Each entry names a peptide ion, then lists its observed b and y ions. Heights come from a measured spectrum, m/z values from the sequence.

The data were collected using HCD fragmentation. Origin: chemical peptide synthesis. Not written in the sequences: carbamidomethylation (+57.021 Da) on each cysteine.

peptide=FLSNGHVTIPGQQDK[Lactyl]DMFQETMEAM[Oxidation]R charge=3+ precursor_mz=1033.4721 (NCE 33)
175.119  42 = y1+ / 261.160  6 = b2+ / 322.154  8 = y2+ / 348.192  4 = b3+ / 393.191  20 = y3+
522.234  23 = y4+ / 653.275  14 = y5+ / 656.315  21 = b6+ / 754.322  26 = y6+ / 755.383  37 = b7+
856.431  44 = b8+ / 883.365  41 = y7+ / 969.515  100 = b9+ / 1011.423  27 = y8+ / 1065.450  17 = y17++
1158.492  27 = y9+ / 1251.648  9 = b12+ / 1289.532  8 = y10+ / 1404.559  17 = y11+ / 1604.675  7 = y12+

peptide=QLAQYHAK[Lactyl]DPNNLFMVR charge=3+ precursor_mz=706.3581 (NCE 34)
175.119  37 = y1+ / 242.150  12 = b2+ / 274.187  11 = y2+ / 313.187  13 = b3+ / 405.228  22 = y3+
495.763  8 = y8++ / 552.296  65 = y4+ / 665.380  26 = y5+ / 757.383  14 = y12++ / 779.423  38 = y6+
812.405  13 = b7+ / 893.466  21 = y7+ / 938.462  15 = y15++ / 990.519  100 = y8+ / 1105.546  23 = y9+
1305.662  14 = y10+ / 1376.699  20 = y11+ / 1513.758  6 = y12+

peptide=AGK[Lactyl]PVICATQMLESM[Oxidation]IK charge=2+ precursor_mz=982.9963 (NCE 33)
129.066  4 = b2+ / 147.113  7 = y1+ / 260.197  5 = y2+ / 329.182  100 = b3+ / 407.232  5 = y3+
426.235  9 = b4+ / 494.264  20 = y4+ / 525.303  19 = b5+ / 623.307  17 = y5+ / 638.387  6 = b6+
671.846  1 = b12++ / 736.391  13 = y6+ / 867.431  14 = y7+ / 947.478  2 = y16++ / 995.490  13 = y8+
1096.538  20 = y9+ / 1167.575  22 = y10+

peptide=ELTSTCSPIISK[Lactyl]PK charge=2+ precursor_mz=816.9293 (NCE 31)
147.113  27 = y1+ / 243.134  63 = b2+ / 244.166  98 = y2+ / 344.182  34 = b3+ / 427.771  13 = y7++
431.214  7 = b4+ / 444.282  23 = y3+ / 531.314  89 = y4+ / 532.261  5 = b5+ / 644.398  42 = y5+
692.292  1 = b6+ / 757.482  10 = y6+ / 854.535  100 = y7+ / 941.567  68 = y8+ / 1389.693  1 = b12+
1390.725  1 = y12+

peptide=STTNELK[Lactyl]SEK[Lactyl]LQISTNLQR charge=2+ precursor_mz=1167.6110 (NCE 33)
175.119  89 = y1+ / 189.087  18 = b2+ / 303.178  26 = y2+ / 533.220  48 = b5+ / 718.384  100 = y6+
831.468  46 = y7+ / 959.527  61 = y8+ / 1072.611  45 = y9+ / 1272.727  18 = y10+ / 1488.802  37 = y12+

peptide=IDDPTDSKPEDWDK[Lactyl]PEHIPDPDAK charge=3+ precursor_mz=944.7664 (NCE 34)
147.113  12 = y1+ / 218.150  52 = y2+ / 229.118  8 = b2+ / 333.177  7 = y3+ / 344.145  10 = b3+
430.230  100 = y4+ / 441.198  1 = b4+ / 446.730  3 = y8++ / 511.251  4 = y9++ / 542.246  1 = b5+
545.257  3 = y5+ / 559.777  4 = y10++ / 642.309  48 = y6+ / 657.273  5 = b6+ / 659.836  6 = y11++
744.305  4 = b7+ / 755.393  9 = y7+ / 810.389  3 = y13++ / 872.400  4 = b8+ / 892.452  6 = y8+
980.950  9 = y16++ / 1021.495  2 = y9+ / 1039.453  5 = b17++ / 1088.513  5 = y18++ / 1095.995  3 = b18++
1118.548  16 = y10+ / 1196.551  2 = y20++ / 1202.035  3 = b20++ / 1213.522  3 = b11+ / 1245.077  2 = y21++
1308.075  2 = b22++ / 1318.664  4 = y11+ / 1433.691  2 = y12+ / 1514.628  4 = b13+ / 1619.770  1 = y13+
1714.744  4 = b14+ / 1960.892  2 = y16+

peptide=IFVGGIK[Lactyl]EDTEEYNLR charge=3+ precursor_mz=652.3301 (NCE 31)
175.119  45 = y1+ / 261.160  100 = b2+ / 288.203  15 = y2+ / 360.228  15 = b3+ / 394.239  3 = b7++
402.246  29 = y3+ / 417.250  5 = b4+ / 462.725  1 = y7++ / 474.271  15 = b5+ / 520.238  1 = y8++
565.309  61 = y4+ / 566.798  1 = b10++ / 584.759  1 = y9++ / 587.355  25 = b6+ / 684.818  1 = y10++
694.352  81 = y5+ / 741.360  5 = y11++ / 787.471  7 = b7+ / 798.381  1 = y13++ / 823.394  54 = y6+
834.394  1 = b14++ / 916.514  2 = b8+ / 924.442  37 = y7+ / 1031.541  6 = b9+ / 1039.469  53 = y8+
1132.589  2 = b10+ / 1168.512  35 = y9+ / 1261.631  2 = b11+ / 1368.628  5 = y10+

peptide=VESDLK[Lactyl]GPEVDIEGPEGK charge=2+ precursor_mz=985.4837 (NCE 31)
147.113  10 = y1+ / 204.134  16 = y2+ / 229.118  28 = b2+ / 316.150  13 = b3+ / 333.177  5 = y3+
430.230  10 = y4+ / 431.177  22 = b4+ / 487.251  36 = y5+ / 544.261  17 = b5+ / 585.288  2 = y11++
616.294  20 = y6+ / 713.857  6 = y13++ / 729.378  12 = y7+ / 744.377  13 = b6+ / 801.399  2 = b7+
844.405  15 = y8+ / 898.452  3 = b8+ / 943.473  7 = y9+ / 1027.494  1 = b9+ / 1072.516  5 = y10+
1126.563  1 = b10+ / 1169.568  36 = y11+ / 1226.590  100 = y12+ / 1241.590  1 = b11+ / 1354.674  1 = b12+
1426.706  17 = y13+ / 1539.790  3 = y14+ / 1741.849  3 = y16+

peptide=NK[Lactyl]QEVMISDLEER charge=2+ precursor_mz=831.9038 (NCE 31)
175.119  27 = y1+ / 304.162  13 = y2+ / 315.166  100 = b2+ / 433.204  4 = y3+ / 443.225  23 = b3+
546.288  27 = y4+ / 559.263  1 = b9++ / 572.267  28 = b4+ / 661.315  9 = y5+ / 671.336  6 = b5+
748.347  49 = y6+ / 802.376  4 = b6+ / 861.431  28 = y7+ / 992.472  63 = y8+ / 1091.540  33 = y9+
1220.583  36 = y10+ / 1348.641  42 = y11+ / 1359.646  1 = b11+

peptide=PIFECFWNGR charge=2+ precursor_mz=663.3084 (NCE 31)
175.119  17 = y1+ / 211.144  50 = b2+ / 232.140  7 = y2+ / 346.183  11 = y3+ / 358.213  8 = b3+
484.706  1 = y7++ / 487.255  10 = b4+ / 532.263  19 = y4+ / 614.782  1 = y9++ / 647.286  1 = b5+
679.331  13 = y5+ / 794.354  1 = b6+ / 839.362  31 = y6+ / 968.404  31 = y7+ / 980.433  1 = b7+
1115.473  100 = y8+ / 1151.498  2 = b9+ / 1228.557  14 = y9+

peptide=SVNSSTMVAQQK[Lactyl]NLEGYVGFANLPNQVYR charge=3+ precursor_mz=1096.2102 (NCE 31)
175.119  21 = y1+ / 187.108  7 = b2+ / 219.129  2 = y3++ / 301.151  7 = b3+ / 338.182  12 = y2+
388.183  1 = b4+ / 437.251  4 = y3+ / 445.248  2 = y7++ / 475.215  1 = b5+ / 537.788  2 = y9++
565.309  3 = y4+ / 667.324  9 = b12++ / 707.303  3 = b7+ / 776.405  100 = y6+ / 806.371  6 = b8+
877.408  2 = b9+ / 889.489  10 = y7+ / 977.495  6 = y17++ / 1003.532  15 = y8+ / 1005.467  2 = b10+
1074.569  35 = y9+ / 1133.526  2 = b11+ / 1205.611  1 = y20++ / 1221.637  9 = y10+ / 1278.659  41 = y11+
1447.685  7 = b13+ / 1493.740  1 = y26++ / 1540.791  2 = y13+ / 1560.769  3 = b14+ / 1600.296  10 = y28++
1726.855  7 = y15+ / 1953.982  4 = y17+